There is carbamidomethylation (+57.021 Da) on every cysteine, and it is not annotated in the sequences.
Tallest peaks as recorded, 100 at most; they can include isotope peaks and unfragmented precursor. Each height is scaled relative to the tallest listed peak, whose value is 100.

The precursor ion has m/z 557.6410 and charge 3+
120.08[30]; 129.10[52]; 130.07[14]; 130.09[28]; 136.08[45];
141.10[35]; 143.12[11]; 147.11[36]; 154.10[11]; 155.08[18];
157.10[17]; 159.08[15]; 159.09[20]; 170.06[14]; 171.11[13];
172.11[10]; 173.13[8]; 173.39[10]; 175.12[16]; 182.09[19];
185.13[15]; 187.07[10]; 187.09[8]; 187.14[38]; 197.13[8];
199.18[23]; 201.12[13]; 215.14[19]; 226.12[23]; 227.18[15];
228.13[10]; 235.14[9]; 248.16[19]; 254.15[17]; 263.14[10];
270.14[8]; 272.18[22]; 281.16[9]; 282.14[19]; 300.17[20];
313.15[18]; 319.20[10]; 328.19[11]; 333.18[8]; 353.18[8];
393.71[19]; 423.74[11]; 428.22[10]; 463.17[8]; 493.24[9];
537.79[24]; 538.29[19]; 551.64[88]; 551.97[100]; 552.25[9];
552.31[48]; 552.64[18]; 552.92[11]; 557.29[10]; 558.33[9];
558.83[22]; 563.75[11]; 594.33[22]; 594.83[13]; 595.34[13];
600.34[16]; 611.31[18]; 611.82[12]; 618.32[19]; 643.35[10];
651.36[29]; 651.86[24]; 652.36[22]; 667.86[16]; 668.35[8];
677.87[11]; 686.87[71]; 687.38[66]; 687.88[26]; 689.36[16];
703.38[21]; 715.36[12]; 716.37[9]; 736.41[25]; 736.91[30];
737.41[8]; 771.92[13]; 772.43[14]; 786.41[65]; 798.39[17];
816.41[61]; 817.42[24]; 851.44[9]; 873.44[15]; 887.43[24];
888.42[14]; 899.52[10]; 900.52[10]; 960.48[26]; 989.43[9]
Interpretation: QAVANLIDREELATK, probability 99%
Mods: none
Elemental formula: C71H123N21O25
Theoretical neutral mass: 1669.8999 Da
Precursor mass error: +0.8 ppm
Explained intensity: 47%
Bond coverage: 10 of 14
Neutral mass: 1669.901 Da
Order not fixed by the main ion series: I7-D8, R9-L12
Peak identities:
m/z 147.11: y1
m/z 248.16: y2
m/z 319.20: y3
m/z 423.74: y7(2+)
m/z 537.79: y9(2+)
m/z 594.33: y10(2+)
m/z 651.36: y11(2+)
m/z 686.87: y12(2+)
m/z 736.41: y13(2+)
m/z 771.92: y14(2+)
m/z 129.10: y1-H2O
m/z 130.09: y1-NH3
m/z 677.87: y12-H2O(2+)
m/z 182.09: b2-H2O
m/z 282.14: b3-NH3
m/z 353.18: b4-NH3
m/z 611.31: b11-H2O(2+)
m/z 667.86: b12-H2O(2+)
m/z 703.38: b13-H2O(2+)
m/z 172.11: a2
m/z 551.64: prec-H2O(3+)
m/z 538.29: y9(2+)+i
m/z 551.97: prec-H2O(3+)+i
m/z 552.31: prec-H2O(3+)+2i
m/z 552.64: prec-H2O(3+)+3i
m/z 594.83: y10(2+)+i
m/z 595.34: y10(2+)+2i
m/z 611.82: b11-H2O(2+)+i
m/z 651.86: y11(2+)+i
m/z 652.36: y11(2+)+2i
m/z 668.35: b12-H2O(2+)+i
m/z 687.38: y12(2+)+i
m/z 687.88: y12(2+)+2i
m/z 736.91: y13(2+)+i
m/z 737.41: y13(2+)+2i
m/z 772.43: y14(2+)+i

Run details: Sample conditions: organism: human gut microbiota; material: fecal microbes (stool). Proteolytic enzyme: trypsin. How were the spectra acquired? On Orbitrap Fusion, using HCD.